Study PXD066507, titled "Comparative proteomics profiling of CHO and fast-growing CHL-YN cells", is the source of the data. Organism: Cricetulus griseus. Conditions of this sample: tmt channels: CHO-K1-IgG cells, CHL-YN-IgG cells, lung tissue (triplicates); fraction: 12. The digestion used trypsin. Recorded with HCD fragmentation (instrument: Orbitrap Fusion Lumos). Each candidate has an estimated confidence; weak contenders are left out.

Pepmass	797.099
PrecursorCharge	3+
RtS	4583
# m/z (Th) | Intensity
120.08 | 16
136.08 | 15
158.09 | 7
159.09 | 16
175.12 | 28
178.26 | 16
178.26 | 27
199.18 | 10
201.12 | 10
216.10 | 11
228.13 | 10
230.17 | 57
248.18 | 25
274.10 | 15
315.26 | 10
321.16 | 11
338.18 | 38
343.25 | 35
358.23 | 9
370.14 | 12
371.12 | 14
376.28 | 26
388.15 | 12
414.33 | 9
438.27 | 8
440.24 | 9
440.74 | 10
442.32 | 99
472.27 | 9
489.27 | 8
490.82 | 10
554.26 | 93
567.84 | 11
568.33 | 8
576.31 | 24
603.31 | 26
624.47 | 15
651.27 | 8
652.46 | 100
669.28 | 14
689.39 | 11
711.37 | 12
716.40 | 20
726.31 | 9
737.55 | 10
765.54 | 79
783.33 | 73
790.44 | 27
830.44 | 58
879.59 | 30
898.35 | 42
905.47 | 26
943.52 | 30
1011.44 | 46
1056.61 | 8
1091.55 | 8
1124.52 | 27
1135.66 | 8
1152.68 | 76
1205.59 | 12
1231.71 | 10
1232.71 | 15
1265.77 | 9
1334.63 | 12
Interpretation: (tmt)-LVPLLNTGDIIIDGGN(deam)SEYR, probability 0.99
Modified residues: a TMT 6/10/11-plex tag on the N-terminus and deamidation on N16
Matched intensity: 66%
Backbone bonds with an ion: 15 of 19
Measured neutral mass: 2388.275 Da
Order taken from the database: P3-L4, T7-D9, S17-E18
Labelled peaks:
652.46  b4
442.32  b2
554.26  y4
765.54  b5
1152.68  b9
783.33  y7
230.17  intact tag
1011.44  y9
898.35  y8
338.18  y2
343.25  b1
879.59  b6
175.12  y1
1124.52  y10
274.10  internal TGD
624.47  a4
136.08  Y immonium
669.28  y5
1334.63  y12-H2O
388.15  internal NTGD
321.16  y2-NH3
216.10  internal NT
228.13  internal LN
737.55  a5
315.26  a1
726.31  y6
414.33  a2
1265.77  b10
1135.66  b9-NH3
651.27  y5-H2O
438.27  internal PLLN
158.09  y1-NH3